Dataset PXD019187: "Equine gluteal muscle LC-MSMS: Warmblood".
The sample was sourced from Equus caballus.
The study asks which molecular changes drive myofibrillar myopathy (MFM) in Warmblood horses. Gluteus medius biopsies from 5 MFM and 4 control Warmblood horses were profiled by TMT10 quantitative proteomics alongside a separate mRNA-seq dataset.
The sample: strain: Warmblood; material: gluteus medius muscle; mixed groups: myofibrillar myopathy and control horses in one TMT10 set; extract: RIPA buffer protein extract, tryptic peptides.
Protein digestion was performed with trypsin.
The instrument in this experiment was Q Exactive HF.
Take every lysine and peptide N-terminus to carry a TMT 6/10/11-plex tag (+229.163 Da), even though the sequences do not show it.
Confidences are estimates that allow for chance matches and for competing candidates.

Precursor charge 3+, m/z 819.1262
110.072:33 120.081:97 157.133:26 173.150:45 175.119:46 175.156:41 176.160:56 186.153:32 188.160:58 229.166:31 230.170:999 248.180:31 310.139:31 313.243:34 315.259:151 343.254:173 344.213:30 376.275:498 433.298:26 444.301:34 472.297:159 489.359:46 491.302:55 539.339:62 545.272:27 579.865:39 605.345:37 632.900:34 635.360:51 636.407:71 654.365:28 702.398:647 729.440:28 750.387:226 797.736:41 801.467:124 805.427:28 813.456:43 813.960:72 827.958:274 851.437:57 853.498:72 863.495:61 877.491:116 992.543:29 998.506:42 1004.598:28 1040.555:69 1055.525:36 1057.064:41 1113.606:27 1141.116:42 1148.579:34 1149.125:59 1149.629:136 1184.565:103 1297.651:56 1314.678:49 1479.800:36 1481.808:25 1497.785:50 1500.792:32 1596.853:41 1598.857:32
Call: IEYDTFGELKVPNDK
Estimated confidence: high
Modifications: only the fixed ones | Formula: C104[13C]12H182N21[15N]3O33 | Precursor mass error: -1.9 ppm | Intensity explained: 74% | Bond coverage: 14 of 14 | From protein: Fumarate hydratase, mitochondrial (FH, A0A9L0TAV2) | Location: 50-64 | Organism: Equus caballus | Stretches of unproven order: none
Peak annotations: 120.081: imm(F); 230.170: whole tag; 315.259: a1; 343.254: b1; 376.275: y1; 444.301: a2; 472.297: b2; 491.302: y2; 579.865: y6²⁺; 605.345: y3; 635.360: b3; 636.407: y7²⁺; 702.398: y4; 729.440: y9²⁺; 750.387: b4; 801.467: y5; 813.456: precursor-NH3³⁺; 827.958: b10²⁺; 851.437: b5; 853.498: y11²⁺; 877.491: b11²⁺; 992.543: y13²⁺; 998.506: b6; 1040.555: b14²⁺; 1055.525: b7; 1057.064: y14²⁺; 1184.565: b8; 1297.651: b9